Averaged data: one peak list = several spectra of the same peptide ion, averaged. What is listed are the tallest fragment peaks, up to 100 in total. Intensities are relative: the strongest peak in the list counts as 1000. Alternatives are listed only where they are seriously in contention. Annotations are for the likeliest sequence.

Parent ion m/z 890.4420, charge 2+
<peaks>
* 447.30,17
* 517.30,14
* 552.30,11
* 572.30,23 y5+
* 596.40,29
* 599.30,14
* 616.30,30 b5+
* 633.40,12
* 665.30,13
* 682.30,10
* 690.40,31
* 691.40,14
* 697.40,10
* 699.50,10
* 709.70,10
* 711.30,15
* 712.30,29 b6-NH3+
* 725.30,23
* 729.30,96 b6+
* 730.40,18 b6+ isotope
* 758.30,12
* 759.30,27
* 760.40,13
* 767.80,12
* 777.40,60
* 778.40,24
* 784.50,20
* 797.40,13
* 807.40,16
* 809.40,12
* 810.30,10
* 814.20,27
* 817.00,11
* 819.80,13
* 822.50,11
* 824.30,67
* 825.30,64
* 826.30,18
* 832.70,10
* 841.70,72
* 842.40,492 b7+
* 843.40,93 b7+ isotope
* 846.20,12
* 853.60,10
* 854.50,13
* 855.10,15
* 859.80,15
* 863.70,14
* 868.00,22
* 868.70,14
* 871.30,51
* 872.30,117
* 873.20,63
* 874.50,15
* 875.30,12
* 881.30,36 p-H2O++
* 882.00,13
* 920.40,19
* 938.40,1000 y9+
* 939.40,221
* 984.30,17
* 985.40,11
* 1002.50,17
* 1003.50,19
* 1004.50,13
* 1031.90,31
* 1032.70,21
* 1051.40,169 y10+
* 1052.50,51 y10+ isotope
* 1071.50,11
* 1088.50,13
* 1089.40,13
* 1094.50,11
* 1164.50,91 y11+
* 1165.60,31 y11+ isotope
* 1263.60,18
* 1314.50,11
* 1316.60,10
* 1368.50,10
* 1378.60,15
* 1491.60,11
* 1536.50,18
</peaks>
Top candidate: C[+57.0215]QLDVLLPGPDC[+57.0215]PAPK, confident
Elemental formula: C77H126N20O24S2; Calculated monoisotopic mass: 1778.8695 Da; Share of listed intensity explained: 57%; Backbone bonds with an ion: 4 of 15; From protein: CCN family member 3 (Ccn3, Q9QZQ5); Protein positions: 138-153; Species: Rattus norvegicus; Residues the ladder does not order: C1-V5, P8-D11, C12-K16

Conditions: The biological material was derived from Rattus norvegicus. The fragmentation method was CID. Low-resolution MS/MS; allow 0.5 m/z on fragment masses.